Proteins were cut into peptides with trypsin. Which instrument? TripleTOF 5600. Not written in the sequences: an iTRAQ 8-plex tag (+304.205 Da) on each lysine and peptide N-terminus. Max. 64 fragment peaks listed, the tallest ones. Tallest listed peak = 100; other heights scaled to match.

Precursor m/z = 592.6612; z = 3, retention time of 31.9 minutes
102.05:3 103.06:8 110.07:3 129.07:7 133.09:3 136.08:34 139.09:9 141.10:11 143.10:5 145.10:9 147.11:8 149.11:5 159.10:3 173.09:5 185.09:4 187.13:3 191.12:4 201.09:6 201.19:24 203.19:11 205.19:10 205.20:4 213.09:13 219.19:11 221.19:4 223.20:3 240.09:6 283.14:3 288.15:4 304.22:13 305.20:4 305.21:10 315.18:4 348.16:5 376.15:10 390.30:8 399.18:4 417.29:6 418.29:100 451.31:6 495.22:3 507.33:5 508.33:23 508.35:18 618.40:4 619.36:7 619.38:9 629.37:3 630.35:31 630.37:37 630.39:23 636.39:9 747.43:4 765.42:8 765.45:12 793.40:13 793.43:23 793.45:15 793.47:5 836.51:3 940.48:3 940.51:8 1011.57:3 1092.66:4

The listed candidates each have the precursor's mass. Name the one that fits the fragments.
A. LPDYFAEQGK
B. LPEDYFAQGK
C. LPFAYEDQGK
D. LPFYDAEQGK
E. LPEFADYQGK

Choose A, LPDYFAEQGK.

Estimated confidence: 99%
Ions assigned: 418.29 b1+, 630.37 b3+, 136.08 Y immonium, 793.43 b4+, 508.35 y2+, 213.09 internal PD, 765.45 y4+, 305.21 cleaved tag, 376.15 internal PDY, 619.38 y3-NH3+, 636.39 y3+, 940.51 b5+, 390.30 a1+, 451.31 y1+, 201.09 internal AE, 348.16 internal FAE, 173.09 internal AE-CO, 747.43 y4-H2O+, 185.09 internal PD-CO, 1011.57 b6+, 102.05 E immonium